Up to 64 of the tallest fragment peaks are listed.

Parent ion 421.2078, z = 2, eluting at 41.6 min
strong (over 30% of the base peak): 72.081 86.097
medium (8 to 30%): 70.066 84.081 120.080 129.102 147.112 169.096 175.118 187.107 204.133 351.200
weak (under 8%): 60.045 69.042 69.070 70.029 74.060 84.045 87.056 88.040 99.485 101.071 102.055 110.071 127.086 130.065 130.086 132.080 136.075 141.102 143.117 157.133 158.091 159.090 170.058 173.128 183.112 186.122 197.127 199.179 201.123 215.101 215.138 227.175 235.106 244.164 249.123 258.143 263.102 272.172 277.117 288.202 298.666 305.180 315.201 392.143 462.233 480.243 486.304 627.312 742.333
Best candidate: VDFEFGK
Match confidence: confident
Lower-ranked matches: none close
Modifications: none
Chemical formula: C40H56N8O12
Calculated monoisotopic mass: 840.4018 Da
Precursor error: -0.9 ppm
Bond coverage: 6 of 6
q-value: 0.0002
Protein match: NADH dehydrogenase [ubiquinone] 1 beta subcomplex subunit 11, mitochondrial (PTTT1_LOCUS29844, A0A8J9SBR9)
Protein's organism: Phaeodactylum tricornutum
Stretches of unproven order: none
Interpreted peaks: 72.08 -> V immonium | 84.05 -> E-H2O immonium | 84.08 -> K-NH3 immonium | 88.04 -> D immonium | 102.06 -> E immonium | 120.08 -> F immonium | 129.10 -> y1-H2O | 130.09 -> y1-NH3 | 147.11 -> y1 | 186.12 -> y2-H2O | 187.11 -> a2 | 204.13 -> y2 | 215.10 -> b2 | 235.11 -> int. DF-CO | 249.12 -> int. FE-CO | 263.10 -> int. DF | 277.12 -> int. FE | 351.20 -> y3 | 392.14 -> int. DFE | 462.23 -> y4-H2O | 480.24 -> y4 | 627.31 -> y5 | 742.33 -> y6

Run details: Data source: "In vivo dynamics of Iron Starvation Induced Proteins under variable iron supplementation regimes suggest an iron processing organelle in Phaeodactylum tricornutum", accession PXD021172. The sample originates from Phaeodactylum tricornutum. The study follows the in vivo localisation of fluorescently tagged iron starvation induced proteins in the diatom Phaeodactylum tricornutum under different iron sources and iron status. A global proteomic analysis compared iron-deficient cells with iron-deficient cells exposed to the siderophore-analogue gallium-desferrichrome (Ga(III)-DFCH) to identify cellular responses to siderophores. Recorded for this sample: material: cells. Protease: trypsin. MS/MS acquired on Q Exactive Plus.